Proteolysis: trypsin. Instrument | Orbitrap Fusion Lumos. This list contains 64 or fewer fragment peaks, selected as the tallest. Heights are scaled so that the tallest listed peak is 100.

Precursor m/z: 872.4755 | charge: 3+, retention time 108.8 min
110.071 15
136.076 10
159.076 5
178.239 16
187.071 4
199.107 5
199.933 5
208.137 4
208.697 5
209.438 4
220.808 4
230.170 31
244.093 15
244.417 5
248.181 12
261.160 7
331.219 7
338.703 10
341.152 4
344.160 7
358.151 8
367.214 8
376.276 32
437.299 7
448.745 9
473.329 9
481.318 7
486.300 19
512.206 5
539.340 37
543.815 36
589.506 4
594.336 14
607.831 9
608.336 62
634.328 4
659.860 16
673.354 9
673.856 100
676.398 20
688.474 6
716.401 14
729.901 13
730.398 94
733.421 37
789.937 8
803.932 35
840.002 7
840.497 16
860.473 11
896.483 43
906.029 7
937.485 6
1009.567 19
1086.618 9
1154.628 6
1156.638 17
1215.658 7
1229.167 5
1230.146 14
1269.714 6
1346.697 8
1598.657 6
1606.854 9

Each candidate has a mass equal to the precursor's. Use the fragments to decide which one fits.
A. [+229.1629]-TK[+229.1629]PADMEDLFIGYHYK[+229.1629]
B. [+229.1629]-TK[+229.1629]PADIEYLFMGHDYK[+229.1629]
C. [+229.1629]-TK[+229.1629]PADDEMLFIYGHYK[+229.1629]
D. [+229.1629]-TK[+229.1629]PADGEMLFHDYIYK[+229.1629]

C
The counts of b and y ions that match are 18 for A, 5 for B, 24 for C and 6 for D.

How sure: 99%
Matched peaks: imm H = 110.071 | imm Y = 136.076 | AD-CO internal = 159.076 | AD internal = 187.071 | tag ion = 230.170 | LF internal = 261.160 | b1 = 331.219 | y3++ = 338.703 | YGH internal = 358.151 | y4++ = 367.214 | y1 = 376.276 | y5++ = 448.745 | b5++ = 486.300 | y2 = 539.340 | b6++ = 543.815 | b7++ = 608.336 | b8++ = 673.856 | y3 = 676.398 | b2 = 688.474 | b9++ = 730.398 | y4 = 733.421 | b10++ = 803.932 | b11++ = 860.473 | y5 = 896.483 | y6 = 1009.567 | b6 = 1086.618 | y7 = 1156.638 | b7 = 1215.658 | y8 = 1269.714 | b8 = 1346.697 | b10 = 1606.854